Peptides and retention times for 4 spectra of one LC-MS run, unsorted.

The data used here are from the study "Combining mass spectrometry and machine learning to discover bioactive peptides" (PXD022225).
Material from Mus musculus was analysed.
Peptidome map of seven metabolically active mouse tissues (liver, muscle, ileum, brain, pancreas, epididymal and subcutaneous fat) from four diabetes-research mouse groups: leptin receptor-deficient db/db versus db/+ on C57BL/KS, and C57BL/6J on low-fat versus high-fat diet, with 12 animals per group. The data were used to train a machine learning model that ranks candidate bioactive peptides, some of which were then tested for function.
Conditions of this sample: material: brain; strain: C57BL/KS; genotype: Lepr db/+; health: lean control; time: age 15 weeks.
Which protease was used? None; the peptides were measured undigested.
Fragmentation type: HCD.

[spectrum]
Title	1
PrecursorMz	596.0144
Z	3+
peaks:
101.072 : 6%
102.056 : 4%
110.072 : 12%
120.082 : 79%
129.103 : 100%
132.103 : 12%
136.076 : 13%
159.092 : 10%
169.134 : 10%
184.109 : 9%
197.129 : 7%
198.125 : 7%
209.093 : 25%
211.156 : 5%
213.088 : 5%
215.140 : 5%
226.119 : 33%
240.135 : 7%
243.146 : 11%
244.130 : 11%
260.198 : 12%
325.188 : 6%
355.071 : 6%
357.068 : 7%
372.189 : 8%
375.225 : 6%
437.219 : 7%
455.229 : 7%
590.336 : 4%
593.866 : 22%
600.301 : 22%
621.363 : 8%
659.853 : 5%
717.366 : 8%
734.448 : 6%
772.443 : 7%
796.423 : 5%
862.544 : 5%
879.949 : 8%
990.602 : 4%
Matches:
1) NKELDPVQKLFVDKI [99%]
Peak assignments:
m/z 101.07: Q immonium
m/z 102.06: E immonium
m/z 120.08: F immonium
m/z 132.10: y1+
m/z 169.13: internal PV-CO
m/z 197.13: internal PV
m/z 213.09: internal DP
m/z 226.12: b2-NH3+
m/z 243.15: b2+
m/z 244.13: internal DK
m/z 260.20: y2+
m/z 325.19: internal PVQ
m/z 372.19: b3+
m/z 375.23: y3+
m/z 590.34: prec-NH3+++
m/z 593.87: y10++
m/z 600.30: b5+
m/z 621.36: y5+
m/z 734.45: y6+
m/z 772.44: y13++
m/z 796.42: b7+
m/z 862.54: y7+
m/z 990.60: y8+
Eluted at 68.4 min

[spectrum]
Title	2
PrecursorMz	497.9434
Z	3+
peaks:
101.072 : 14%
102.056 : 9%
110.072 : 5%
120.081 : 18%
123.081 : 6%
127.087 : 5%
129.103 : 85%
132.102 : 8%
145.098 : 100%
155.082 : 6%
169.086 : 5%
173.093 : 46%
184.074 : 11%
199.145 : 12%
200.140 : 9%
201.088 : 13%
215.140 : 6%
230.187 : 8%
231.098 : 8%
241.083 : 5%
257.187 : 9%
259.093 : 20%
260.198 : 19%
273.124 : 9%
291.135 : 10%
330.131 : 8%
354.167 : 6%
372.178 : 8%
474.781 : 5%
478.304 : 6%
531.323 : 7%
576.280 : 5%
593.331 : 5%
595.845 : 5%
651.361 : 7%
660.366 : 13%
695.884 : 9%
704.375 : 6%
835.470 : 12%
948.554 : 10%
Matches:
1) TAEELLNKDFAKL [99%]
Peak assignments:
m/z 102.06: E immonium
m/z 120.08: F immonium
m/z 132.10: y1+
m/z 145.10: a2+
m/z 155.08: b2-H2O+
m/z 173.09: b2+
m/z 200.14: internal AK
m/z 201.09: internal AE
m/z 231.10: internal EE-CO
m/z 241.08: internal EE-H2O
m/z 259.09: internal EE
m/z 260.20: y2+
m/z 330.13: internal AEE
m/z 354.17: internal EEL-H2O
m/z 372.18: internal EEL
m/z 474.78: y8++
m/z 478.30: y4+
m/z 531.32: y9++
m/z 593.33: y5+
m/z 595.85: y10++
m/z 651.36: y11-H2O++
m/z 660.37: y11++
m/z 695.88: y12++
m/z 835.47: y7+
m/z 948.55: y8+
Eluted at 65.9 min

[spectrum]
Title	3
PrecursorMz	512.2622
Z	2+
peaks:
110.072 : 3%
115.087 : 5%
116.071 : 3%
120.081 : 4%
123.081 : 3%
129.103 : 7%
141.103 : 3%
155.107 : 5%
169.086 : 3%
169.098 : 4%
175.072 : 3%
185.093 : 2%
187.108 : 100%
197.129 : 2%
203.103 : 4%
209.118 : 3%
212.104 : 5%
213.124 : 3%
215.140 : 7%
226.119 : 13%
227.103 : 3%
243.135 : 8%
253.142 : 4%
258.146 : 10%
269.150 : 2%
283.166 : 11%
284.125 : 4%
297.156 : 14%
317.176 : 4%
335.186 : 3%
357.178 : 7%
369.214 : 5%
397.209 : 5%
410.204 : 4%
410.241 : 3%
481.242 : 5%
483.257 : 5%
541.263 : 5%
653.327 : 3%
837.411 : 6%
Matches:
1) LENPSPQAPA [99%]
Peak assignments:
m/z 169.10: y2-H2O+
m/z 185.09: internal PS
m/z 187.11: y2+
m/z 212.10: internal NP
m/z 215.14: a2+
m/z 226.12: internal PQ
m/z 243.14: b2+
m/z 258.15: y3+
m/z 297.16: internal PQA
m/z 357.18: b3+
m/z 410.20: internal PSPQ
m/z 481.24: internal PSPQA
m/z 483.26: y5+
m/z 541.26: b5+
m/z 837.41: b8+
Eluted at 26.7 min

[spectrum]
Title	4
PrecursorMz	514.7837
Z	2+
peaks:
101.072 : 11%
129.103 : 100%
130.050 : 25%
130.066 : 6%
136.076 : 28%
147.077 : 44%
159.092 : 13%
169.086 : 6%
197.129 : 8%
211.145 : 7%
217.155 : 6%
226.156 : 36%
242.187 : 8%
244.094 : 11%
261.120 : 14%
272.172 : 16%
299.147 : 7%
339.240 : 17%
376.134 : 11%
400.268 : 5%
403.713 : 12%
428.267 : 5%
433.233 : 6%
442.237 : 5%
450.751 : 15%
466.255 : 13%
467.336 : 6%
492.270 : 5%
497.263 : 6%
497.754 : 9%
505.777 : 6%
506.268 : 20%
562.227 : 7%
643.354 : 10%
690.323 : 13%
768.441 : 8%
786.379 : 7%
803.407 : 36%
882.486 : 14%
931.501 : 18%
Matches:
1) PKLKWDNQ [99%]
Peak assignments:
m/z 101.07: Q immonium
m/z 130.05: y1-NH3+
m/z 147.08: y1+
m/z 159.09: W immonium
m/z 226.16: b2+
m/z 242.19: internal KL
m/z 244.09: y2-NH3+
m/z 261.12: y2+
m/z 339.24: b3+
m/z 428.27: internal LKW
m/z 433.23: b7-NH3++
m/z 466.26: y7++
m/z 467.34: b4+
m/z 505.78: prec-H2O++
m/z 506.27: prec-NH3++
m/z 562.23: y4+
m/z 690.32: y5+
m/z 768.44: b6+
m/z 786.38: y6-NH3+
m/z 803.41: y6+
m/z 882.49: b7+
m/z 931.50: y7+
Eluted at 22.1 min